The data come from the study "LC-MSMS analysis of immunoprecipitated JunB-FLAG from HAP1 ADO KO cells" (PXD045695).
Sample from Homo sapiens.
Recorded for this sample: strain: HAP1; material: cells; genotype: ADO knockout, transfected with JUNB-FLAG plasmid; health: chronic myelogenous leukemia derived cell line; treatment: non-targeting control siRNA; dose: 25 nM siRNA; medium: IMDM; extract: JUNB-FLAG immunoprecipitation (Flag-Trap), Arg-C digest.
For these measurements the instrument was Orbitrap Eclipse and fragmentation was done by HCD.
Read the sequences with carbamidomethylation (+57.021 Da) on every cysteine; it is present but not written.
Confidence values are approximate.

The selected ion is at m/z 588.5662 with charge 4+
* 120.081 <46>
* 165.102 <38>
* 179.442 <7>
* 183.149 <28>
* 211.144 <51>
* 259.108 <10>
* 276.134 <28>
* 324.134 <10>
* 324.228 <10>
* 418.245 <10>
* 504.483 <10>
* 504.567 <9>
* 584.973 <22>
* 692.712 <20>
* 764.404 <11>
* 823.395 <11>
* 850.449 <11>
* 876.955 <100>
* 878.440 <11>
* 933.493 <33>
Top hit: FQPLLPETMTKSKDGFLGVSR (fairly high)
Molecular formula: C106H171N27O31S | Calculated mass: 2350.2355 Da | Precursor mass error: +0.1 ppm | Matched intensity: 77% | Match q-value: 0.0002 | Source protein: Selenoprotein N (SELENON, Q9NZV5) | Residues: 162-182 | Taxon: Homo sapiens | Measured neutral mass: 2350.236 Da | Order not shown by the fragments: F1-Q2, P3-L4, P6-K13, D14-L17, G18-R21
Matched peaks: y4 418.245, y8 850.449, y16++ 876.955, y16+++ 584.973, y17++ 933.493, y19+++ 692.712, b2 276.134, b2-NH3 259.108, int PL-CO 183.149, int PL 211.144, int PLL 324.228, imm. F 120.081